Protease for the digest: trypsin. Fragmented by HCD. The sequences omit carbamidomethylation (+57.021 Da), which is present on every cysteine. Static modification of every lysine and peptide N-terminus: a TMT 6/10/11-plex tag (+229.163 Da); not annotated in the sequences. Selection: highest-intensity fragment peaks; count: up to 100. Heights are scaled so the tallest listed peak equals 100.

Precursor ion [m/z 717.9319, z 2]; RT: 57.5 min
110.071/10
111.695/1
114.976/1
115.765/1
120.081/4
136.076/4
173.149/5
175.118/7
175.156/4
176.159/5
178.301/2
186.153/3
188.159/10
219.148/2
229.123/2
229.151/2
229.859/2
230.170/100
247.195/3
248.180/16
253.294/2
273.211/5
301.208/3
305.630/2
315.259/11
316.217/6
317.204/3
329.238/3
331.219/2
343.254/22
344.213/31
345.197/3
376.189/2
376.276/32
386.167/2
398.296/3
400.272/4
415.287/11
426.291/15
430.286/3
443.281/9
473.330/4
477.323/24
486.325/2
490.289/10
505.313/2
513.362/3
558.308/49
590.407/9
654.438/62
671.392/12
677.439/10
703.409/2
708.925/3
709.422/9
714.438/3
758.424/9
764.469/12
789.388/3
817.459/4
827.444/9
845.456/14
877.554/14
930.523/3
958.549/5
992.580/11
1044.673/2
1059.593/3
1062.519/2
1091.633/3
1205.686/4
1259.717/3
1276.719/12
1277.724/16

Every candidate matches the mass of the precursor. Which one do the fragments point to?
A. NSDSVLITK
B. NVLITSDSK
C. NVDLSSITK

Result: C, NVDLSSITK.

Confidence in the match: high, 99%
Interpreted peaks: cleaved tag at 230.17 | a1 at 316.22 | b1 at 344.21 | y1 at 376.28 | a2 at 415.29 | b2 at 443.28 | y2 at 477.32 | b3 at 558.31 | y3 at 590.41 | b4 at 671.39 | y4 at 677.44 | prec-H2O++ at 708.93 | prec-NH3++ at 709.42 | b5 at 758.42 | y5 at 764.47 | a6 at 817.46 | b6-H2O at 827.44 | b6 at 845.46 | y6 at 877.55 | y7 at 992.58 | b8 at 1059.59